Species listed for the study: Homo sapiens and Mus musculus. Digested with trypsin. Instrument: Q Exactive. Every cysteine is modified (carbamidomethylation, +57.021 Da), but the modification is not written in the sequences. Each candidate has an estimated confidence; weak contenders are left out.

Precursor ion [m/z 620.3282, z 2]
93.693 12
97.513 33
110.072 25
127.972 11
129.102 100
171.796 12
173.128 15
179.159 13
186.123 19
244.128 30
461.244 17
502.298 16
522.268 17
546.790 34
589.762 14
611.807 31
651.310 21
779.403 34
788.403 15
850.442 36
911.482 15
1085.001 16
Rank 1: FGGKAKEYSPR [firm]
Modifications: none; Matched intensity: 35%; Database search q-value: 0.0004; Source protein: Holocytochrome c-type synthase (HCCS, P53701); Residues: 185-195; Taxon: Homo sapiens; Order not fixed by the main ion series: G2-K4, Y8-R11
Peak assignments: b5 = 461.24, y4 = 522.27, y10^2 = 546.79, prec-17^2 = 611.81, y5 = 651.31, y6 = 779.40, y7 = 850.44